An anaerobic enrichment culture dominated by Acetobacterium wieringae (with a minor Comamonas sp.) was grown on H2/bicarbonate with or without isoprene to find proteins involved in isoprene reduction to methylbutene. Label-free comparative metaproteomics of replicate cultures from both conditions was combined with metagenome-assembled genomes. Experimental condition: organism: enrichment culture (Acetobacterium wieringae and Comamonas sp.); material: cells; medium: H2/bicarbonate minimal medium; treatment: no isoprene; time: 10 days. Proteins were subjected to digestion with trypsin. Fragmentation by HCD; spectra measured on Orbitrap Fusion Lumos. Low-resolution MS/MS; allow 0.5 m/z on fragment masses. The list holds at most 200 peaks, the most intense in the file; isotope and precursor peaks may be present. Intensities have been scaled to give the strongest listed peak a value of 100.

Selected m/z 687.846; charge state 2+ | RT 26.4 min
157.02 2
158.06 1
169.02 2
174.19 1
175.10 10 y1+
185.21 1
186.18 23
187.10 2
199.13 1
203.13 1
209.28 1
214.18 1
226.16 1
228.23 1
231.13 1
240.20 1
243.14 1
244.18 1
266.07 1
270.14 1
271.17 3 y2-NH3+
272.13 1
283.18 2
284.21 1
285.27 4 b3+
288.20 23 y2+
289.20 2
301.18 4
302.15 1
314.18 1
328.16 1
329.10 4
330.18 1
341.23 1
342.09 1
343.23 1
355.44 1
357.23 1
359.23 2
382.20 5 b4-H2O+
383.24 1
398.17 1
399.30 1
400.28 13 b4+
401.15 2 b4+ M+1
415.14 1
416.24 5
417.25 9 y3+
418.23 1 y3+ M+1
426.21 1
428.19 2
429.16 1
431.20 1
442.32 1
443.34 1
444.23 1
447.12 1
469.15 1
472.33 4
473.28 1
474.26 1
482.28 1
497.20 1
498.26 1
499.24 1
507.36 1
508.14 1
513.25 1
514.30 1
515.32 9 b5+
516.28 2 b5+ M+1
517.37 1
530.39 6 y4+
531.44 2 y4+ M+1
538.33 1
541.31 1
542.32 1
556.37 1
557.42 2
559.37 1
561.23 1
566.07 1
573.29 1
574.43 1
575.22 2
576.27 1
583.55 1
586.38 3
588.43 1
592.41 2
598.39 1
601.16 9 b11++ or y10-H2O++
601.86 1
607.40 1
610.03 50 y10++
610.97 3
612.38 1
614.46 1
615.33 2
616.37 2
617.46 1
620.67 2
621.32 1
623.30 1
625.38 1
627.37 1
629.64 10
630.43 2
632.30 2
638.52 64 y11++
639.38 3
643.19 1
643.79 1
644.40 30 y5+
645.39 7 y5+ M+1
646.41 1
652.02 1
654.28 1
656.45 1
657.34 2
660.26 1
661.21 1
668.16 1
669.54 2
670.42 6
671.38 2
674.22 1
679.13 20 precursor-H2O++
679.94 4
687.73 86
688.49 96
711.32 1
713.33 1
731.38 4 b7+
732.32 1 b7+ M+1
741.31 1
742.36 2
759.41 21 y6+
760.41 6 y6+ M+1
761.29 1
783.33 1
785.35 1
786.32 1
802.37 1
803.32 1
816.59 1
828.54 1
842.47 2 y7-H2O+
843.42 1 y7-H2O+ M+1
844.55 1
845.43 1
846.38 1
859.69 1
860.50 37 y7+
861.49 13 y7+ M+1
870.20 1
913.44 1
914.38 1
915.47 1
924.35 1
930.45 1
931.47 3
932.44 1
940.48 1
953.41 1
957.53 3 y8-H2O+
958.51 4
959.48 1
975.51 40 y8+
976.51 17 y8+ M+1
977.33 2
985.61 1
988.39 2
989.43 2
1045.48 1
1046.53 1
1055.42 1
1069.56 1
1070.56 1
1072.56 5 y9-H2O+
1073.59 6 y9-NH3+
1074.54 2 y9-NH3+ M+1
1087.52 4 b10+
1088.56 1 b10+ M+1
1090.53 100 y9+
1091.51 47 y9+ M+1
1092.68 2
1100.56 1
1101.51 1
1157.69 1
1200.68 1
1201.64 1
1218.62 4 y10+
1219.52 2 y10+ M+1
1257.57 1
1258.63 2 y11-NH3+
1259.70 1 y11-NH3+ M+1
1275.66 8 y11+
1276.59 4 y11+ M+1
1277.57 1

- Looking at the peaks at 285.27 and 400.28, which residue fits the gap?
  The difference is 115.01, which corresponds to aspartate (D), residue mass 115.03.

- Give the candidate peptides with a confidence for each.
  1. VGKDDTDNLEIR (99%)

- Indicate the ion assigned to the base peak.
  m/z 1090.53 is labelled y9+, which refers to the last 9 residues (DDTDNLEIR), charge 1+.

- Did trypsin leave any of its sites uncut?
  1, located after K3.